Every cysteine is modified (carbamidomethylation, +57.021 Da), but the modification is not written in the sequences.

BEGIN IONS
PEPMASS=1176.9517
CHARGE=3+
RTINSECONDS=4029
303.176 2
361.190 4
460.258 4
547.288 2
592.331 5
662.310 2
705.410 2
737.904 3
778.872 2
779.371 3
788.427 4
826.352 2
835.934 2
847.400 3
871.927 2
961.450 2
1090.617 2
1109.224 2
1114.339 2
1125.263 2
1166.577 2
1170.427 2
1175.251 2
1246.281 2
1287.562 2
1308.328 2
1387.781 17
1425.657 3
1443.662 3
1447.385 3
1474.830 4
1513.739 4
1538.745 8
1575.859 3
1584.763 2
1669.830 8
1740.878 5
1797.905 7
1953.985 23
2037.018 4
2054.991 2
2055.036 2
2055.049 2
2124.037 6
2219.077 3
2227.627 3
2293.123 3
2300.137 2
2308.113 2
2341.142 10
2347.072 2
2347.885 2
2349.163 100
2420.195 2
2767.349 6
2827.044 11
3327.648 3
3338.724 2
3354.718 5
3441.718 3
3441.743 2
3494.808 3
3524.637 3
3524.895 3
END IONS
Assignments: 592.331 y6, 705.410 y7, 737.904 y15++, 788.427 y16++, 826.352 b8, 1090.617 y11, 1387.781 y14, 1425.657 b13-H2O, 1443.662 b13, 1474.830 y15, 1538.745 b14-H2O, 1575.859 y16, 1669.830 b15, 1740.878 b16, 1953.985 b18, 2037.018 b19-H2O, 2055.036 b19, 2124.037 b20-H2O, 3354.718 y32-H2O
Putative IDs:
  GVPPCNNSQLQFTLLANVTSPTVNSAILSATSVK (prob. 0.90)
Modifications: only the fixed ones
Theoretical neutral mass: 3527.8294 Da
Mass error: +1.1 ppm
Share of listed intensity explained: 32%

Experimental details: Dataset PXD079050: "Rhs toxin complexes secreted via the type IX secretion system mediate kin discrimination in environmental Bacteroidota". Species of origin: Chryseobacterium nematophagum. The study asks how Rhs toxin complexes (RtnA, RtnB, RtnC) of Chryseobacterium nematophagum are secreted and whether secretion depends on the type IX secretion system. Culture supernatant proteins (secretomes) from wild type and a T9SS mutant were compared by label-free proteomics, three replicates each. Overnight culture supernatants were filtered and proteins precipitated with TCA, then digested with trypsin by FASP. Peptides were run by nanoLC on a C18 Aurora column coupled to a timsTOF HT in DDA-PASEF mode. Experimental condition: material: culture supernatant (secreted proteins); genotype: wild type; time: overnight culture; extract: TCA precipitation. Proteins were digested with trypsin. Run on timsTOF HT.